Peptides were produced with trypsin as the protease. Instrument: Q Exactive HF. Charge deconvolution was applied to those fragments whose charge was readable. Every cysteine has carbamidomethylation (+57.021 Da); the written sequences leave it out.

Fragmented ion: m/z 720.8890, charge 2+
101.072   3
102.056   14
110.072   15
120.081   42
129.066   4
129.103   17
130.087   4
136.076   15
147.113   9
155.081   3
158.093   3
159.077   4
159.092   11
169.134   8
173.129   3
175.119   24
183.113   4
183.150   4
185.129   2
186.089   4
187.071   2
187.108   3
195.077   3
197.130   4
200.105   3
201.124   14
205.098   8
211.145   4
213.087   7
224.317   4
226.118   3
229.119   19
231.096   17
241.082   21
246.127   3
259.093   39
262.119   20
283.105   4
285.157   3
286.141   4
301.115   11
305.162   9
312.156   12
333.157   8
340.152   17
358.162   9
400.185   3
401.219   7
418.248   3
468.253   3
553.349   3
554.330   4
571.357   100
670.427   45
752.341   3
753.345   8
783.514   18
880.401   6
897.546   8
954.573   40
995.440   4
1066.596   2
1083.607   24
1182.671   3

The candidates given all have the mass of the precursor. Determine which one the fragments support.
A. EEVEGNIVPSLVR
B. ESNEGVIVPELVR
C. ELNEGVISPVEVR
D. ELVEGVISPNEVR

A, namely EEVEGNIVPSLVR. Matched b and y ions stand at 9 for A, 1 for B, 1 for C and 1 for D.

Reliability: confident
Assignments: 102.056 = a(1) | 158.093 = y(1)-NH3 | 159.077 = internal-EG-CO | 169.134 = internal-VP-CO | 173.129 = internal-SL-CO | 175.119 = y(1) | 183.113 = internal-SL-H2O | 187.071 = internal-EG | 197.130 = internal-VP | 201.124 = internal-SL | 229.119 = internal-EV | 231.096 = a(2) | 241.082 = b(2)-H2O | 259.093 = b(2) | 283.105 = internal-EGN-H2O | 285.157 = internal-GNI | 286.141 = internal-VEG | 301.115 = internal-EGN | 340.152 = b(3)-H2O | 358.162 = b(3) | 400.185 = internal-VEGN | 553.349 = y(5)-H2O | 554.330 = y(5)-NH3 | 571.357 = y(5) | 670.427 = y(6) | 753.345 = b(7)-H2O | 783.514 = y(7) | 897.546 = y(8) | 954.573 = y(9) | 1066.596 = y(10)-NH3 | 1083.607 = y(10)